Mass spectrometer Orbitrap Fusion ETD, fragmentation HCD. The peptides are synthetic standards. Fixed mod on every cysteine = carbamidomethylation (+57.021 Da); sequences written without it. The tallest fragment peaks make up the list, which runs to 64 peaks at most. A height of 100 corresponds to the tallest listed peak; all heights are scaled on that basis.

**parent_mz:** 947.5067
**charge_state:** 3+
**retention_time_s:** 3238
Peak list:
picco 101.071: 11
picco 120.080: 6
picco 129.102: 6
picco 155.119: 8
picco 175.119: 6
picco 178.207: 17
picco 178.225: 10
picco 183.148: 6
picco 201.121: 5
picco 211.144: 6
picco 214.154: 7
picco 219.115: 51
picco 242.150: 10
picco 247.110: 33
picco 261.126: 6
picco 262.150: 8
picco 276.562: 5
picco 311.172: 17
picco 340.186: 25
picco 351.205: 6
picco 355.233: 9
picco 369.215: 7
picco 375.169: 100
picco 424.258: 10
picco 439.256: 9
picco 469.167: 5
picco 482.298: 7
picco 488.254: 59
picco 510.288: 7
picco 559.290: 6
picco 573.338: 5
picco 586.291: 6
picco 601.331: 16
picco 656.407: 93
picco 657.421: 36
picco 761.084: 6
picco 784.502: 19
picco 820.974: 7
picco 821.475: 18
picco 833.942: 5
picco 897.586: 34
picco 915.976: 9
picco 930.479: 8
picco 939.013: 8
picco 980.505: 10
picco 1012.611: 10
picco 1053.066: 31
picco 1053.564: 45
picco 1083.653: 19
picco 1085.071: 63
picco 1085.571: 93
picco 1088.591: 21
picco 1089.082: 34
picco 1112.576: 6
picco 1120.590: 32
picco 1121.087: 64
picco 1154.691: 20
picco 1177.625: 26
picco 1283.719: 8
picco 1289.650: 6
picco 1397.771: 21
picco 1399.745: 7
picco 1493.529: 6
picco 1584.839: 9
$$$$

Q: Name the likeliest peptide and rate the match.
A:
#1 M(ox)VQLIAPLEVM(ox)WNEAADLKPLALSR, 0.99

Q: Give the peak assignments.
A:
375.169 b3
1085.571 y19^2 iso1
656.407 y6
1121.087 y20^2 iso1
1085.071 y19^2
488.254 b4
219.115 a2
1053.564 y19-CH4SO^2 iso1
657.421 y6 iso1
897.586 y8
1089.082 y20-CH4SO^2 iso1
247.110 b2
1120.590 y20^2
1053.066 y19-CH4SO^2
340.186 internal PLE
1088.591 y20-CH4SO^2
1397.771 y13
1154.691 y11
784.502 y7
1083.653 y10
311.172 b3-CH4SO
601.331 b5
101.071 immonium Q
424.258 b4-CH4SO
242.150 internal QL
1012.611 y9
439.256 internal PLEV
355.233 internal QLI
1283.719 y12
262.150 y2
482.298 internal PLALS
214.154 internal QL-CO
183.148 internal PL-CO
211.144 internal PL
175.119 y1
586.291 internal PLEVM(ox)
573.338 a5
201.121 internal LS

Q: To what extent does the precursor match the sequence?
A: Against the calculated m/z of 947.5065, the error is +0.2 ppm.

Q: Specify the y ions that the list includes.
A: y1, y2, y6, y7, y8, y9, y10, y11, y12, y13, y19 and y20.

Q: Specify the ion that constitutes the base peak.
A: mz=375.169; ion=b3; description=the first 3 residues (MVQ), charge 1+

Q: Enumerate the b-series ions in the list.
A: b2, b3, b4 and b5.